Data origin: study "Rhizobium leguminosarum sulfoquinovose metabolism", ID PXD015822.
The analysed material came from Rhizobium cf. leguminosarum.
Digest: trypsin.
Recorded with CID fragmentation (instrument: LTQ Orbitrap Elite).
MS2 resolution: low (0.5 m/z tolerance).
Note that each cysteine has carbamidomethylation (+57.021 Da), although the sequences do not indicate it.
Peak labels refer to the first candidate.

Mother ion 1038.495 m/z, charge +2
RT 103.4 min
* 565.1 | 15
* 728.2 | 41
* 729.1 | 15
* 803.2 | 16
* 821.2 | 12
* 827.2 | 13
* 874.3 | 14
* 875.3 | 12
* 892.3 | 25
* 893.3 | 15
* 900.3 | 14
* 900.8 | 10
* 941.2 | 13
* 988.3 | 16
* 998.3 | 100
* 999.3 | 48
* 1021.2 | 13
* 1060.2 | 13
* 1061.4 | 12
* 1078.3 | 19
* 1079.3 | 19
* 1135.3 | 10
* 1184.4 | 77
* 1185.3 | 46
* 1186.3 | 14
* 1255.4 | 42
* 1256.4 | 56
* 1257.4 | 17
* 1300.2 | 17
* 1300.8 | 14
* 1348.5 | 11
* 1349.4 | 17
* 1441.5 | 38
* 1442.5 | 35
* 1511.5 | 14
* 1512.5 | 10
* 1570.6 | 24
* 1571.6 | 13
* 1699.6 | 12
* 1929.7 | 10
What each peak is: 565.1 y5, 728.2 y6, 827.2 y7, 941.2 y8, 998.3 y9, 1184.4 y10, 1255.4 y11, 1441.5 y12, 1570.6 y13, 900.3 y16 2+, 821.2 b7, 892.3 b8, 1078.3 b9, 1135.3 b10, 1348.5 b12, 1511.5 b13, 1929.7 b17, 803.2 b7-H2O, 874.3 b8-H2O, 1060.2 b9-H2O, 729.1 y6 M+1, 893.3 b8 M+1, 999.3 y9 M+1, 1185.3 y10 M+1, 1442.5 y12 M+1, 1512.5 b13 M+1, 1571.6 y13 M+1
Suggested sequence: YLTGAEWAWGNVYGDFVK
Confidence: very strong, 99%
Close rivals: none
PTMs: none | Formula: C100H134N22O27 | Theoretical neutral mass: 2074.9789 Da | Matched intensity: 75% | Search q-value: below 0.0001 | Neutral mass: 2074.975 Da | Order not fixed by the main ion series: Y1-L2, T3-A5, G14-V17